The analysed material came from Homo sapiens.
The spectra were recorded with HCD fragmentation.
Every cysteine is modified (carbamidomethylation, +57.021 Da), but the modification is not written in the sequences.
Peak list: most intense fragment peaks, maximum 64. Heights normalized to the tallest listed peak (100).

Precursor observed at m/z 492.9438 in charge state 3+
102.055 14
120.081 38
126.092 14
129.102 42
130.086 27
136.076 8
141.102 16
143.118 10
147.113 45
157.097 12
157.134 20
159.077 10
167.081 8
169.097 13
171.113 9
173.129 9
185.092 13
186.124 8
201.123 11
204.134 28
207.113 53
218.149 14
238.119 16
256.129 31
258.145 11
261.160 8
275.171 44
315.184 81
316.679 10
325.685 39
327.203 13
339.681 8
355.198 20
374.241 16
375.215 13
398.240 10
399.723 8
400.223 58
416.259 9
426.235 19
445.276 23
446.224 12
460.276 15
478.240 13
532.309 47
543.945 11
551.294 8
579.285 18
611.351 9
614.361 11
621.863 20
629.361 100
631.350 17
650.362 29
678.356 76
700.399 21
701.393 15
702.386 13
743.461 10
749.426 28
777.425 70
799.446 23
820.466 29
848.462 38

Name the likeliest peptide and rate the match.
- SFSRTVVAPSAVAGK | confident

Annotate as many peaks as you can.
120.081 is F immonium, 129.102 is y1-H2O, 130.086 is y1-NH3, 141.102 is int. AP-CO, 143.118 is int. VA-CO, 147.113 is y1, 157.097 is int. PS-CO, 159.077 is int. SA, 167.081 is int. PS-H2O, 169.097 is int. AP, 171.113 is int. VA, 173.129 is int. TV-CO, 185.092 is int. PS, 186.124 is y2-H2O, 201.123 is int. TV, 204.134 is y2, 207.113 is a2, 238.119 is int. APS-H2O, 256.129 is int. APS, 258.145 is y3-NH3, 275.171 is y3, 315.184 is y7(2+), 339.681 is b6(2+), 355.198 is int. VAPS, 374.241 is y4, 426.235 is int. PSAVA, 445.276 is y5, 478.240 is b4, 532.309 is y6, 551.294 is a5, 579.285 is b5, 611.351 is y7-H2O, 621.863 is y13(2+), 629.361 is y7, 650.362 is a6, 678.356 is b6, 700.399 is y8, 749.426 is a7, 777.425 is b7, 820.466 is a8, 848.462 is b8

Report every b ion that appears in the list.
b4, b5, b6, b7 and b8.

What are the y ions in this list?
y1, y2, y3, y4, y5, y6, y7, y8 and y13.

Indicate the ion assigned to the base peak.
mz=629.361; ion=y7; description=the last 7 residues (PSAVAGK), charge 1+

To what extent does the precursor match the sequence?
Error 0.0 ppm vs. calculated m/z 492.9438.